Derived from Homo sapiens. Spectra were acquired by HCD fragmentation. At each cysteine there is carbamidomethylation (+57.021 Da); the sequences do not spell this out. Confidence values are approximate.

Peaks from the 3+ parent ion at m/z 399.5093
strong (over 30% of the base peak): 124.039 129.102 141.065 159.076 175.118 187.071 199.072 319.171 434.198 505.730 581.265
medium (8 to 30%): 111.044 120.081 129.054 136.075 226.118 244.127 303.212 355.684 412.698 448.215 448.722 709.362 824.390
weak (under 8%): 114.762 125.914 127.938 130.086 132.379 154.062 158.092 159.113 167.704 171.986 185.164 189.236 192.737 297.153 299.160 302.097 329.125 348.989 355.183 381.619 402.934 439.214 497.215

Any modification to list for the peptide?
No, nothing to report.

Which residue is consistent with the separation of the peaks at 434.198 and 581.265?
Difference 147.067, in line with phenylalanine (F) (residue mass 147.068).

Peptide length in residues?
11 residues in total.

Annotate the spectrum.
175.12 [y1 +R], 319.17 [y3 +GS], 434.20 [y4 +D], 581.27 [y5 +F], 709.36 [y6 +K], 355.18 [y6²⁺], 824.39 [y7 +D], 412.70 [y7²⁺], 448.22 [y8²⁺ +A], 505.73 [y9²⁺ +D], 187.07 [b2 +GE], 302.10 [b3 +D], 158.09 [y1-NH3], 439.21 [y8-H2O²⁺], 497.22 [y9-NH3²⁺], 159.08 [a2], 244.13 [int(DK)], 120.08 [Imm-F]

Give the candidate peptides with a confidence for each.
{"GEDADKFDGSR": "firm, 99%"}

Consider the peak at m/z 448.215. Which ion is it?
Identity of m/z 448.215: y8²⁺ - the last 8 residues (ADKFDGSR), charge 2+.